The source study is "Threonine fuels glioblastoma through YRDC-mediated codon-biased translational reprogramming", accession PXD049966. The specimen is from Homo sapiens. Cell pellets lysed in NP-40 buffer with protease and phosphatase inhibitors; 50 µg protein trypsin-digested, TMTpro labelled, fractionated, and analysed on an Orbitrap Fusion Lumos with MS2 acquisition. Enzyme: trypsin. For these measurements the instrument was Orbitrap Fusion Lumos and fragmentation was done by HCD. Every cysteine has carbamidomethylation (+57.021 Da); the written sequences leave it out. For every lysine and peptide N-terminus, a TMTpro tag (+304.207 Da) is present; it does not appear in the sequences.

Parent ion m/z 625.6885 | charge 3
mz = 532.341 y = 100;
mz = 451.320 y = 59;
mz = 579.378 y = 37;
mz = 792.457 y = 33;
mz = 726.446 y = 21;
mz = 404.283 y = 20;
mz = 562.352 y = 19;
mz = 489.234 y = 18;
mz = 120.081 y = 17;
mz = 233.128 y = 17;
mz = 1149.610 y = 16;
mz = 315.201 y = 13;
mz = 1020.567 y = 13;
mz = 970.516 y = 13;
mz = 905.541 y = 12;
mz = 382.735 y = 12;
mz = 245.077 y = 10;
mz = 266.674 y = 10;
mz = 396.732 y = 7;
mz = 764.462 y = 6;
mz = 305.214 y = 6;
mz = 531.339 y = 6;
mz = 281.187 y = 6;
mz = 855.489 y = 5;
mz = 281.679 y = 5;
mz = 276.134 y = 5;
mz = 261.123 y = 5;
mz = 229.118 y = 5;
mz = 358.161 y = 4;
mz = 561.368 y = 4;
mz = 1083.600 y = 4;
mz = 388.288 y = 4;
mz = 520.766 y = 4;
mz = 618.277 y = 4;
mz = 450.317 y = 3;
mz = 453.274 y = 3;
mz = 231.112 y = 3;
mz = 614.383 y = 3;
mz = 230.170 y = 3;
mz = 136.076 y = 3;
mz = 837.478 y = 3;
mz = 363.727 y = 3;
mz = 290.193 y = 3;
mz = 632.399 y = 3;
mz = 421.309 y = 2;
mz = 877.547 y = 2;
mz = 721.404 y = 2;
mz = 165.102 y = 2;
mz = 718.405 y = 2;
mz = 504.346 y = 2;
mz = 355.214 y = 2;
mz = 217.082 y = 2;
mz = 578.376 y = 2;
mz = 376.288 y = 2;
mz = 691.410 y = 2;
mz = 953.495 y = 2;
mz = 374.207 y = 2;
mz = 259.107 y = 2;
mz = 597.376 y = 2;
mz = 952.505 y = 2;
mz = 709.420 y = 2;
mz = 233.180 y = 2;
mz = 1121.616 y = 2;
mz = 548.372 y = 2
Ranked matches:
1) VQPYLDEFQK, probability 99%
Modifications: only the fixed ones | Molecular formula: C75[13C]14H137N15[15N]4O24 | Calculated mass: 1874.0435 Da | Precursor error: +0.1 ppm | Explained intensity: 83% | Bonds covered: 8 of 9 | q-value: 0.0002 | Species: Bos taurus
Labelled peaks:
532.341: b2
451.320: y1
579.378: y2
792.457: b4
726.446: y3
404.283: b1
562.352: y2-NH3
489.234: int. PYLD
120.081: imm F
233.128: int. PY-CO
1149.610: b7
1020.567: b6
970.516: y5
905.541: b5
245.077: int. DE
764.462: a4
305.214: cleaved tag
855.489: y4
281.679: y2-NH3++
276.134: int. FQ
261.123: int. PY
229.118: int. LD
358.161: int. LDE
561.368: y2-H2O
1083.600: y6
618.277: int. PYLDE
136.076: imm Y
837.478: y4-H2O
363.727: y3++
290.193: y2++
877.547: a5
504.346: a2
355.214: y3-NH3++
217.082: int. DE-CO
376.288: a1
953.495: y5-NH3
374.207: int. PYL
952.505: y5-H2O
709.420: y3-NH3
1121.616: a7